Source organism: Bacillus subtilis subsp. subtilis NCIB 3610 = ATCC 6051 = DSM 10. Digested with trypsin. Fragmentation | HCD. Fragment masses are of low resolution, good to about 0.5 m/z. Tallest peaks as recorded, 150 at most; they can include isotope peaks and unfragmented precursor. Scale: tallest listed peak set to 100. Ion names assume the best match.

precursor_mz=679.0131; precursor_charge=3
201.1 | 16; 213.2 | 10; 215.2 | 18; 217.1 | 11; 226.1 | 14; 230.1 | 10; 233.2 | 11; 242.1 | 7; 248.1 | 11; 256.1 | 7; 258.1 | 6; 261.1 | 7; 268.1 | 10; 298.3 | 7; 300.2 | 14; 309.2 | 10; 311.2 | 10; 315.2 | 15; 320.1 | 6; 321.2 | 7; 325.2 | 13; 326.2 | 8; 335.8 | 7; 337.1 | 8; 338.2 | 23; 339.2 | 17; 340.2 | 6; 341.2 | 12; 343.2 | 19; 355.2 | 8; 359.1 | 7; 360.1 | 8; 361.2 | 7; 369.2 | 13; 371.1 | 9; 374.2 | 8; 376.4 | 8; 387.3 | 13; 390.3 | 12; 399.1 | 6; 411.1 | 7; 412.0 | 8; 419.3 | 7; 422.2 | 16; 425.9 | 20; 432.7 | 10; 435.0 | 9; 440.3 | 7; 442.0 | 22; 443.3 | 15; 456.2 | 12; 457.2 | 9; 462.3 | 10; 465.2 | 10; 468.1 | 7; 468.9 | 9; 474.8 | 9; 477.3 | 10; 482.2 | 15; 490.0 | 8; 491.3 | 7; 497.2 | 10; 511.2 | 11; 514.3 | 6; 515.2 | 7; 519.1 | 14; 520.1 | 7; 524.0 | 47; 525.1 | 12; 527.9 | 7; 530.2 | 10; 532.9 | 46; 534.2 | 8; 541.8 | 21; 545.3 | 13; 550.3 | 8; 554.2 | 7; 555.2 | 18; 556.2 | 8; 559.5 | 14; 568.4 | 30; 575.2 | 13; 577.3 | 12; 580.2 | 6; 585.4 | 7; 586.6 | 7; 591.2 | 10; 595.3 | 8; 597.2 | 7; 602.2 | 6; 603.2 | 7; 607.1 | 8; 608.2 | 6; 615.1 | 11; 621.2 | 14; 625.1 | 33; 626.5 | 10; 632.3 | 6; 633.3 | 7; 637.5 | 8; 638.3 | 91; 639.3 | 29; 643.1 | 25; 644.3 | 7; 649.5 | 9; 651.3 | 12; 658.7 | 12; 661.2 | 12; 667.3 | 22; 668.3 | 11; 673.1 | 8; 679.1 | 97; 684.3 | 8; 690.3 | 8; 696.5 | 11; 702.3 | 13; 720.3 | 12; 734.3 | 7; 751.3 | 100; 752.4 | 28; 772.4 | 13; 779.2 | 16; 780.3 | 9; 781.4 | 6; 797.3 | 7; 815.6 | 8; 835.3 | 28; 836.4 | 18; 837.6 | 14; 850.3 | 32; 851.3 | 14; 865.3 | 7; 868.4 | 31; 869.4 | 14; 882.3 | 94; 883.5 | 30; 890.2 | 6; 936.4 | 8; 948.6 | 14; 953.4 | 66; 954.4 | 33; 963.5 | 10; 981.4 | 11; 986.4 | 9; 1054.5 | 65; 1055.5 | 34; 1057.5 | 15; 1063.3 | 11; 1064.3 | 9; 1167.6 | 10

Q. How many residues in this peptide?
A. It has 17 residues.

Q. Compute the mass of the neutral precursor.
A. 2034.017 Da [(m/z − 1.00728) × 3].

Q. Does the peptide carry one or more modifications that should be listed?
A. None to report.

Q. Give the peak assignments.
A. 751.3 y5, 882.3 y6, 638.3 y4, 953.4 y7, 1054.5 y8, 524.0 y3, 532.9 b10-H2O²⁺, 1055.5 y8 M+1, 625.1 b5-H2O, 954.4 y7 M+1, 850.3 b8-H2O, 868.4 b8, 568.4 b11-H2O²⁺, 883.5 y6 M+1, 639.3 y4 M+1, 752.4 y5 M+1, 338.2 y2, 541.8 b10²⁺, 621.2 y4-NH3, 851.3 b8-H2O M+1, 869.4 b8 M+1, 525.1 y3 M+1, 577.3 b11²⁺, 981.4 b9, 497.2 b4-H2O, 1167.6 y9, 963.5 b9-H2O, 734.3 y5-NH3, 515.2 b4, 359.1 a3, 797.3 b7, 527.9 y8²⁺, 491.3 b9²⁺, 865.3 y6-NH3, 399.1 b7²⁺, 258.1 b4²⁺

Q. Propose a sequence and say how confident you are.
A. EAWKQPGALTAMLNWYR
Confidence: 0.99
Next best: none in contention